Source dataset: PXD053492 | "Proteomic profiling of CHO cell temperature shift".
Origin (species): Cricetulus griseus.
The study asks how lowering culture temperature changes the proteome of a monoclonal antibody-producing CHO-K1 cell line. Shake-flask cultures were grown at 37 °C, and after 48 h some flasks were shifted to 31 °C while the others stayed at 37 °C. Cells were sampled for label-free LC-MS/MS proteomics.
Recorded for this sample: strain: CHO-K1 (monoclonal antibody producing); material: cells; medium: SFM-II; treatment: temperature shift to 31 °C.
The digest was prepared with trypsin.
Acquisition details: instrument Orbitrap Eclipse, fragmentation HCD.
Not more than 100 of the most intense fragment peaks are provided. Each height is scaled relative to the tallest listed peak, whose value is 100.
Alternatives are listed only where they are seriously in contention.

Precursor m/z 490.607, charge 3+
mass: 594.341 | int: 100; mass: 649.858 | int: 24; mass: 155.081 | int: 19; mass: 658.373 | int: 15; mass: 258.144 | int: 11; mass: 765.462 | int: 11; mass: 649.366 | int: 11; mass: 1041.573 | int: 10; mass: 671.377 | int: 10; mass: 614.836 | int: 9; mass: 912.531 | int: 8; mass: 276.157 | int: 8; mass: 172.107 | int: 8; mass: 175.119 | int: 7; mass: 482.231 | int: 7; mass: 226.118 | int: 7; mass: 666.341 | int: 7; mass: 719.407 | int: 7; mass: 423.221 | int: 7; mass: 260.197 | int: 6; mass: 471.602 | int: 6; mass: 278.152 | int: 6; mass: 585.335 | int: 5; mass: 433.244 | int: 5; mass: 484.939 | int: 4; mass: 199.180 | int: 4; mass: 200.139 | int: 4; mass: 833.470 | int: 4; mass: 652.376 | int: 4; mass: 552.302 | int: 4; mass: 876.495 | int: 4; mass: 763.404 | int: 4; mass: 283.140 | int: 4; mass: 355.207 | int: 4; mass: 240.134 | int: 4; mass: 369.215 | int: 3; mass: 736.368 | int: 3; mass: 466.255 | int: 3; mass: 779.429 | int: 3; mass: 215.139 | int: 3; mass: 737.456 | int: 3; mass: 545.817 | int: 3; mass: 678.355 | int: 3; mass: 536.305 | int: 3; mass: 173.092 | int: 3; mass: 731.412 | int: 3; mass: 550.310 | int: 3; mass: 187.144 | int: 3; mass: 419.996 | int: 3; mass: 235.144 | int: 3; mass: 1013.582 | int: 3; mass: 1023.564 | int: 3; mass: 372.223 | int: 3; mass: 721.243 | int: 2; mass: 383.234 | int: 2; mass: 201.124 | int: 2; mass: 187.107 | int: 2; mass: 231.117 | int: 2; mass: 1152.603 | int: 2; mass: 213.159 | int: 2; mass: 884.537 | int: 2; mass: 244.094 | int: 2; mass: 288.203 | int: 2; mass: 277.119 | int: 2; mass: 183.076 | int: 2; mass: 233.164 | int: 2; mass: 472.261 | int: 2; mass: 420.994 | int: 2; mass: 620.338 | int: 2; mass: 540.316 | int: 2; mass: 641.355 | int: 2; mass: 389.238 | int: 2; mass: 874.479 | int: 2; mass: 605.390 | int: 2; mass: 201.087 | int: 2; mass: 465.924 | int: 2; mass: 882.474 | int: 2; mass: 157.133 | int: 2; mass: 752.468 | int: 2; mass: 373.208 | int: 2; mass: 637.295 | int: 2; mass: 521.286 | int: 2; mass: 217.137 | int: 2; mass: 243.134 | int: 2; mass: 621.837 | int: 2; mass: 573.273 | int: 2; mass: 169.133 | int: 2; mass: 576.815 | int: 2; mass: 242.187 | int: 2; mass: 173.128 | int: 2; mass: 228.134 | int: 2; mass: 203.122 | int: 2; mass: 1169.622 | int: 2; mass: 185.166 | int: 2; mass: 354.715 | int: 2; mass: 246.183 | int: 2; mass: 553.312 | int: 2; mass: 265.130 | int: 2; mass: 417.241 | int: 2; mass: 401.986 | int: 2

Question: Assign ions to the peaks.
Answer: 276.16 is y2, 423.22 is y3, 536.31 is y4, 833.47 is y7, 417.24 is y7(2+), 545.82 is y9(2+), 594.34 is y10(2+), 658.37 is y11(2+), 471.60 is y12(3+), 155.08 is b2, 283.14 is b3, 258.14 is y2-H2O, 719.41 is y6-NH3, 585.34 is y10-H2O(2+), 649.37 is y11-H2O(2+), 649.86 is y11-NH3(2+), 265.13 is b3-H2O, 484.94 is parent-NH3(3+), 173.13 is TV-CO internal, 185.17 is VL-CO internal, 201.12 is TV internal, 213.16 is VL internal, 226.12 is PQ internal, 277.12 is FE internal, 355.21 is PTR internal, 553.31 is PTRPT internal, 652.38 is PTRPTV internal

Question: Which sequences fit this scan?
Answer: GPQPTRPTVLFEK
Probability: 0.99
Alternatives: none in contention